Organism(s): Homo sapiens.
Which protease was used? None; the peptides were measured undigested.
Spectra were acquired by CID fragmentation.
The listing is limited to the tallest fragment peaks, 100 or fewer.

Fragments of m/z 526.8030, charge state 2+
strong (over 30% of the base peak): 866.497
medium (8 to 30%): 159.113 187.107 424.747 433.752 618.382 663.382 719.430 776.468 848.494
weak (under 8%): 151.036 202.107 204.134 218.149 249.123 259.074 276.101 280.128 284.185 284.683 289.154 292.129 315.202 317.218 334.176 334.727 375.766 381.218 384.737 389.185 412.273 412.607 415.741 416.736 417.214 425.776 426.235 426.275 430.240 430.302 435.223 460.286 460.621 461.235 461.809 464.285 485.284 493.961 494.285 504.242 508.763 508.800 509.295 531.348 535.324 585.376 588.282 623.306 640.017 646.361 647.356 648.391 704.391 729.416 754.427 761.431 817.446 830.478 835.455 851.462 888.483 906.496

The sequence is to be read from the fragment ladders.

The 2+ precursor ion, m/z 526.8030, has neutral mass 1051.591 Da.

y series, C-terminal residue first, counted from water plus a proton (19.018):
y2 218.149: +199.131 = maybe A + K; order not shown
y3 317.218: +99.069 = V
y4 430.302: +113.084 = L/I
y5 531.348: +101.046 = T
y6 618.382: +87.034 = S
y7 719.430: +101.048 = T
y8 866.497: +147.067 = F
The whole peptide (MH+) lies 186.10 above the last y ion, matching maybe S + V; order not shown

b ladder (N-terminus first), start = proton (1.007):
b2 187.107: +186.100 = maybe S + V; order not shown
b3 334.176: +147.069 = F
b4 435.223: +101.047 = T
b6 623.306: +188.083 = maybe S + T; order not shown
b8 835.455: +212.149 = maybe L/I + V; order not shown
b9 906.496: +71.041 = A
Subtract the last b ion from the whole peptide (MH+, less water): 128.09 = K

These singly charged ions give only part of the sequence: [gap 186.100]FTSTLVAK. Each L may be isoleucine.

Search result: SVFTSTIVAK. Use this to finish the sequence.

SV weighs 186.100, for the gap of 186.100.
The peptide's calculated mass is 1051.591 Da.

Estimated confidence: almost certain, 99%
Annotated peaks: 218.149 -> y2+, 317.218 -> y3+, 430.302 -> y4+, 531.348 -> y5+, 618.382 -> y6+, 719.430 -> y7+, 866.497 -> y8+, 433.752 -> y8++, 187.107 -> b2+, 334.176 -> b3+, 435.223 -> b4+, 623.306 -> b6+, 835.455 -> b8+, 906.496 -> b9+, 848.494 -> y8-H2O+, 424.747 -> y8-H2O++, 417.214 -> b4-H2O+, 504.242 -> b5-H2O+, 817.446 -> b8-H2O+, 888.483 -> b9-H2O+, 159.113 -> a2+, 249.123 -> int FT